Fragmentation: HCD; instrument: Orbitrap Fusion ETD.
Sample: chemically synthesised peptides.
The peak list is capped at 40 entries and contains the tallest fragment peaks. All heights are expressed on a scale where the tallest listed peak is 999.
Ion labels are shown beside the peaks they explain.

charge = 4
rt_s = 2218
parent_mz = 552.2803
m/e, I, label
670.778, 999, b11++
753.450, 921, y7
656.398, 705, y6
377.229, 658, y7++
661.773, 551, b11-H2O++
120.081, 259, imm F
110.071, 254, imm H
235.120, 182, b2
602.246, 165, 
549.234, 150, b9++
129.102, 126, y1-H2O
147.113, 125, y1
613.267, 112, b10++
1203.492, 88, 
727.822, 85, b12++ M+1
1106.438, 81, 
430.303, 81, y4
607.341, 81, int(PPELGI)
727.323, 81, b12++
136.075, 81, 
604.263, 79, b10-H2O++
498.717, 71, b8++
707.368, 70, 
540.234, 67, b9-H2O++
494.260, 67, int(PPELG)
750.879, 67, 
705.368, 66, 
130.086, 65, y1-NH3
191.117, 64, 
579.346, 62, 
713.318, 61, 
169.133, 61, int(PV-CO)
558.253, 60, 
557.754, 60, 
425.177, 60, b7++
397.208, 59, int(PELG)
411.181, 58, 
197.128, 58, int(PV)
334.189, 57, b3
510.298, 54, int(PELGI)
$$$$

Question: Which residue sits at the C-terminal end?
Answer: K, that is, lysine.

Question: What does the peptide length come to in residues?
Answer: Residue count: 19.

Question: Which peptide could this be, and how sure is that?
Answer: {"HPVMC[+57.0215]SHFTQDLPPELGIK": 0.90}

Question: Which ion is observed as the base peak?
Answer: The signal at m/z 670.778 is annotated b11++: the first 11 residues (HPVMCSHFTQD), charge 2+.

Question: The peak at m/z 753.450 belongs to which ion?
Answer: m/z 753.450: y7, the last 7 residues (PPELGIK), charge 1+.